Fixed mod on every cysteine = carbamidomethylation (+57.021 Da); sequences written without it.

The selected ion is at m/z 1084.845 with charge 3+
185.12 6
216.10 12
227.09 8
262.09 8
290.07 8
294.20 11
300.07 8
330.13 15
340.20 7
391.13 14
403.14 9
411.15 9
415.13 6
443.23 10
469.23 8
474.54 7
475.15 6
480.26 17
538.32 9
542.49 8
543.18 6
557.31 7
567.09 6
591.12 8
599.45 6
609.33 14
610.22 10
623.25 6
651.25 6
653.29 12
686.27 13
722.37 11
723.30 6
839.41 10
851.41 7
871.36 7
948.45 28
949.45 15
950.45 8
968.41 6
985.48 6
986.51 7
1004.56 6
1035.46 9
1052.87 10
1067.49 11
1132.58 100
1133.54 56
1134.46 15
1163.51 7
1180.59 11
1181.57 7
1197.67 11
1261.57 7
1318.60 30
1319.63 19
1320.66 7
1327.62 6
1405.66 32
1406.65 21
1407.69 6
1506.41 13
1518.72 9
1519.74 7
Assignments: 216.10 [b2+] | 294.20 [y2+] | 330.13 [b3+] | 443.23 [b4+] | 480.26 [y3+] | 557.31 [b5+] | 609.33 [y4+] | 686.27 [b6+] | 722.37 [y5+] | 723.30 [y5+ isotope] | 851.41 [y6+] | 871.36 [b8+] | 948.45 [y7+] | 949.45 [y7+ isotope] | 985.48 [b9+] | 1035.46 [y8+] | 1067.49 [b10-NH3+] | 1132.58 [y9+] | 1133.54 [y9+ isotope] | 1180.59 [b11-NH3+] | 1181.57 [b11-NH3+ isotope] | 1197.67 [b11+] | 1261.57 [y10+] | 1318.60 [y11+] | 1319.63 [y11+ isotope] | 1327.62 [b12-NH3+] | 1405.66 [y12+] | 1406.65 [y12+ isotope] | 1518.72 [y13+] | 1519.74 [y13+ isotope]
Plausible peptides:
* SQNINEGQNVLFTCEISGEPSPEIEWFK, 99%
Monoisotopic mass: 3251.5081 Da
Observed mass: 3251.513 Da
Stretches of unproven order: S1-Q2, G7-Q8, V10-L11, F12-E15, F27-K28

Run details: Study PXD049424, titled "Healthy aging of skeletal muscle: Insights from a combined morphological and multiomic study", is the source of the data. Organism(s): Homo sapiens. The proteins underwent trypsin digestion. Acquisition: HCD on Orbitrap Fusion Lumos. The fragment scans are low resolution (about ±0.5 m/z).